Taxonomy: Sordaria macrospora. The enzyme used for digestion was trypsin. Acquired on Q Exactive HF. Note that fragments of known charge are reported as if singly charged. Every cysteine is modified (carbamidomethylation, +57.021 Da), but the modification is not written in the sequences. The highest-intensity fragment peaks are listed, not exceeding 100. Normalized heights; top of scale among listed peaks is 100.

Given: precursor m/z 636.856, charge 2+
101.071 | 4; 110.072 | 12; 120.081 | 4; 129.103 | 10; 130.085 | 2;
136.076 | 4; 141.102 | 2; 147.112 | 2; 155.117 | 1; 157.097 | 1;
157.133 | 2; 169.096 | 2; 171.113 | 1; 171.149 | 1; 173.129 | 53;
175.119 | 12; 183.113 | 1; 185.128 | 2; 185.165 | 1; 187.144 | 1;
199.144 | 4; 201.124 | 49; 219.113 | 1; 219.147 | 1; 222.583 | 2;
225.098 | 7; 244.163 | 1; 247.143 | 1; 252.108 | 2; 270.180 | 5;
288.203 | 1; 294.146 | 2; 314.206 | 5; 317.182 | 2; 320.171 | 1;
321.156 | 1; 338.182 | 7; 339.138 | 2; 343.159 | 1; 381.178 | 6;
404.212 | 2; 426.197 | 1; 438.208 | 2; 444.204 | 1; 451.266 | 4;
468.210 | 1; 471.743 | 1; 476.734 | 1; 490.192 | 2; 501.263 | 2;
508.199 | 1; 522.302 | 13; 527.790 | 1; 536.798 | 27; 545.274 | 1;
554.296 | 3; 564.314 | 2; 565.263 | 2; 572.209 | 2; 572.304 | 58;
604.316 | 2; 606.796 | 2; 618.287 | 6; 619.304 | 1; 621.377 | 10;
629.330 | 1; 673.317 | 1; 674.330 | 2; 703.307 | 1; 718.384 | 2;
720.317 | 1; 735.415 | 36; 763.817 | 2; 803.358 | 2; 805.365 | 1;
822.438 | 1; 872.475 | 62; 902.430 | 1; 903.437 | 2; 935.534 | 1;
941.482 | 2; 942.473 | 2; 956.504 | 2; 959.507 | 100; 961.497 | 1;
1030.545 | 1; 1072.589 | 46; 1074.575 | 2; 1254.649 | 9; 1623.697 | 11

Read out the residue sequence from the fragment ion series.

Precursor m/z 636.856 at 2+ works out to 1271.697 Da neutral mass.

Here is the y series, read from the C-terminus and starting from water plus a proton (19.018):
y1 175.119: +156.101 = R
y2 338.182: +163.063 = Y
y3 451.266: +113.084 = L/I
y4 522.302: +71.036 = A
y5 621.377: +99.075 = V
y6 735.415: +114.038 = N
y7 872.475: +137.060 = H
y8 959.507: +87.032 = S
y9 1072.589: +113.082 = L/I
Mass difference, last y ion to MH+: 200.12 = a gap consistent with L/I + S, or T + V

b series, N-terminal end first, starting from the mass of a proton (1.007):
b2 201.124: +200.117 = a gap consistent with L/I + S, or T + V
b3 314.206: +113.082 = L/I
b 935.534: +621.328 = a gap, not read here
Step from the last b ion to MH+ less water: 319.16 = a gap consistent with R + Y

Result: [200.117 Da]LSHNVALYR, incomplete where a mass is shown. Read L as L or I.

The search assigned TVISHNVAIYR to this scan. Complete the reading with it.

TV weighs 200.116, for the gap of 200.117.
The peptide's calculated mass is 1271.699 Da.

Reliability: 99%
Fragment assignments:
- 110.072: immonium H
- 136.076: immonium Y
- 157.133: AI-28 internal
- 171.113: VA internal
- 173.129: a2
- 175.119: y1
- 183.113: b2-18
- 185.128: AI internal
- 201.124: b2
- 225.098: SH internal
- 252.108: HN internal
- 314.206: b3
- 320.171: y2-18
- 321.156: y2-17
- 338.182: y2
- 438.208: SHNV internal
- 451.266: y3
- 471.743: y8-17^2
- 522.302: y4
- 527.790: y9-18^2
- 536.798: y9^2
- 621.377: y5
- 718.384: y6-17
- 735.415: y6
- 872.475: y7
- 935.534: b9
- 942.473: y8-17
- 959.507: y8
- 1072.589: y9